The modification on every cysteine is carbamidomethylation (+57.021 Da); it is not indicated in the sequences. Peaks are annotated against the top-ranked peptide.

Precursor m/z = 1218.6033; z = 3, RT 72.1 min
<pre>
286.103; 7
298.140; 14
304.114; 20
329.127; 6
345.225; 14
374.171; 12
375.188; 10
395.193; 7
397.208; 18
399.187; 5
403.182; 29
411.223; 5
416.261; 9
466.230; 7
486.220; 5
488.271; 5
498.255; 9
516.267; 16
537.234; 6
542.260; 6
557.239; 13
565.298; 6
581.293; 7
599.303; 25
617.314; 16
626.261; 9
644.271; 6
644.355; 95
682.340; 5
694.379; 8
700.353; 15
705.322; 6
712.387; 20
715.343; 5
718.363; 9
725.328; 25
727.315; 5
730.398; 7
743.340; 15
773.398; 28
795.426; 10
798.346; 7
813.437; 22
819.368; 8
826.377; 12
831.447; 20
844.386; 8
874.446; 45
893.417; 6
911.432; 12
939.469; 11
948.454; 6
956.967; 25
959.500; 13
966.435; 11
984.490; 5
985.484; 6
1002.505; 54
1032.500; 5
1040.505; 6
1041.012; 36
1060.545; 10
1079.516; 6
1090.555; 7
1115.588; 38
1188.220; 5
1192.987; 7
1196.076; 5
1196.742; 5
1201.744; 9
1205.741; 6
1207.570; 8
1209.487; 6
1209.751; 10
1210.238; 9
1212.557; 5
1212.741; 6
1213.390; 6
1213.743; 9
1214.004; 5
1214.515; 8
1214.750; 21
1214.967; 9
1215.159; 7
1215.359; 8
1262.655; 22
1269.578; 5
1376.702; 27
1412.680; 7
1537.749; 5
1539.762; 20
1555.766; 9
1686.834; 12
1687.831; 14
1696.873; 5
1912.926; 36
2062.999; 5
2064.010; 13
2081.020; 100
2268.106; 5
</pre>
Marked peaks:
ion	m/z
y3 +GIR	345.225
y4 +A	416.261
y6 +PM	644.355
y7 +E	773.398
y8 +T	874.446
y9 +Q	1002.505
y10 +L	1115.588
y11 +F	1262.655
y12 +N	1376.702
y13 +Y	1539.762
y14 +F	1686.834
y16 +PE	1912.926
y16^2+	956.967
y18 +PA	2081.020
y18^2+	1041.012
y19^2+ +V	1090.555
b3 +STD	304.114
b4 +V	403.182
b5 +I	516.267
b6 +T	617.314
b7 +L	730.398
b8 +T	831.447
y9-H2O	984.490
y9-NH3	985.484
y16-NH3^2+	948.454
y18-H2O	2062.999
y18-NH3^2+	1032.500
b3-H2O	286.103
b5-H2O	498.255
b6-H2O	599.303
b7-H2O	712.387
b8-H2O	813.437
b15-H2O	1555.766
a4	375.188
a5	488.271
internal PAE	298.140
internal PEF	374.171
internal PAPE	395.193
internal PAEV	397.208
internal TPAE	399.187
internal PEFY	537.234
internal PAPEF	542.260
internal PAEVC	557.239
internal PAEVCS	644.271
internal PAPEFY	705.322
internal PEFYNF	798.346
y14 isotope	1687.831
Peptide: STDVITLTPAEVCSVPAPEFYNFLQTEPMAGIR (secure, 99%)
Modified residues: only the fixed ones; Elemental formula: C163H253N39O52S2; Matched intensity: 68%; Bonds covered: 20 of 32; Organism: Synechocystis sp.; Neutral mass: 3652.788 Da; Order taken from the database: S1-D3, P9-S14, P16-A17, P18-E19, P28-M29, G31-R33

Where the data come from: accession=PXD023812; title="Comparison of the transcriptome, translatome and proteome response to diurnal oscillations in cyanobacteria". The sample is from Synechocystis sp. PCC 6803 substr. GT-I. Sample details: strain: PCC 6803 substrain GT-I; material: cells; medium: BG-11; setting: turbidostat photobioreactor, artificial day-night light regime, 7% CO2. The proteins had been digested by trypsin. The peptide ions were fragmented by HCD; the mass spectrometer was Q Exactive HF.